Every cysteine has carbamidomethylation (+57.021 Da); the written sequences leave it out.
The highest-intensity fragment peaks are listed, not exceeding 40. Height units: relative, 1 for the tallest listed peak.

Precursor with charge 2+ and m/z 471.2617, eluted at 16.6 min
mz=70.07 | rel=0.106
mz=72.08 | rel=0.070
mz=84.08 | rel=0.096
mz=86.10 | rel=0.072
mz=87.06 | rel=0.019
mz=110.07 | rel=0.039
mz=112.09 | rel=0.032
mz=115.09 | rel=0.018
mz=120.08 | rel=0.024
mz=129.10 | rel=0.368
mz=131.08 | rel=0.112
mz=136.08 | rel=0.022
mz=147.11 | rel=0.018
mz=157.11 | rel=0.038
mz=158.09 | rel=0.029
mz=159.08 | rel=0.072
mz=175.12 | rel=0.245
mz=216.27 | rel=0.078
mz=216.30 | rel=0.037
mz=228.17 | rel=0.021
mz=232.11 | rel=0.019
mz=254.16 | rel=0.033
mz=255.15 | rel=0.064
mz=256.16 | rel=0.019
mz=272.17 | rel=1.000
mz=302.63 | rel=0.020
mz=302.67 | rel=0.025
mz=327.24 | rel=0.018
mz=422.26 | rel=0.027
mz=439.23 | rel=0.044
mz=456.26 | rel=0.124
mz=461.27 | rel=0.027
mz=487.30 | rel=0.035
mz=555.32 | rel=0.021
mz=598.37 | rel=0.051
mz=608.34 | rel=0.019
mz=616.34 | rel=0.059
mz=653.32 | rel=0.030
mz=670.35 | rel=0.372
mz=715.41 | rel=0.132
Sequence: RAIDVDPR (confidence 98%)
Modified residues: none
Molecular formula: C39H68N14O13
Calculated mass: 940.5090 Da
Precursor error: -0.2 ppm
Cleavages seen: 4 of 7
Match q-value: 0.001
Protein match: Mitochondrial import receptor subunit tom70 (EmuJ_001104500, A0A068YET1)
Protein's organism: Echinococcus multilocularis
Observed mass: 940.509 Da
Residues the ladder does not order: R1-D4
Fragment assignments:
| m/z | ion |
|---|---|
| 70.07 | imm. P |
| 72.08 | imm. V |
| 86.10 | imm. L/I |
| 112.09 | imm. R-NH3 |
| 157.11 | y1-H2O |
| 158.09 | y1-NH3 |
| 175.12 | y1 |
| 254.16 | y2-H2O |
| 255.15 | y2-NH3 |
| 272.17 | y2 |
| 439.23 | b4-NH3 |
| 456.26 | b4 |
| 555.32 | b5 |
| 653.32 | b6-NH3 |
| 670.35 | b6 |

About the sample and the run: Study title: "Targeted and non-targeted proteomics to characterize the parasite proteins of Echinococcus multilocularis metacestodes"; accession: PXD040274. The sample is from Echinococcus multilocularis. Recorded for this sample: material: metacestode vesicle tissue; method: nanoLC C18, Q Exactive, data-dependent label-free. Cleavage enzyme: trypsin. Precursors were fragmented using HCD.